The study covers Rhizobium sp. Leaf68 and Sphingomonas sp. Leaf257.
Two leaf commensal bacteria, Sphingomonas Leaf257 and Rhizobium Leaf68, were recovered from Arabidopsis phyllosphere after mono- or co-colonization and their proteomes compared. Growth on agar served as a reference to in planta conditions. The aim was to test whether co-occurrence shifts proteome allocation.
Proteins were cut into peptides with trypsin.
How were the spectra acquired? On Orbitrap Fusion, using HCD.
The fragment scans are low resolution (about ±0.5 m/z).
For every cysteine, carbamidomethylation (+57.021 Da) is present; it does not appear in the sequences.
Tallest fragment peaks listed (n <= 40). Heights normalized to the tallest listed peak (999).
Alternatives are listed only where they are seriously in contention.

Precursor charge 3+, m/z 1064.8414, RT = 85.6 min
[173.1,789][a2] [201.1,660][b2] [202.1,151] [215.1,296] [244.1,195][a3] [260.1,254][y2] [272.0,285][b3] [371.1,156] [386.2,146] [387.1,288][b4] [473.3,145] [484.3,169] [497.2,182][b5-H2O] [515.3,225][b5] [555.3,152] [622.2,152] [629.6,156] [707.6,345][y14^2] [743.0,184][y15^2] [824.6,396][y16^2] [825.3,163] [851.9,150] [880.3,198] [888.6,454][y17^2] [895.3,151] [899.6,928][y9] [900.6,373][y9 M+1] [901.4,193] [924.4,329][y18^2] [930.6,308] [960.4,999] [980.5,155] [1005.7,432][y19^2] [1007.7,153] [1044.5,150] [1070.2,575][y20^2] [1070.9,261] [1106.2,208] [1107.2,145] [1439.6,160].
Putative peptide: SLADQNDYM[Oxidation]EYAQYATDKGLPAEAATVLK (almost certain, 99%)
PTMs: oxidation on M9
Formula: C139H214N34O50S
Theoretical neutral mass: 3191.4969 Da
Mass error: +1.7 ppm
Intensity explained: 58%
Bonds covered: 13 of 28
Precursor neutral mass: 3191.502 Da
Order taken from the database: S1-L2, N6-M9, T16-L20, P21-V27, L28-K29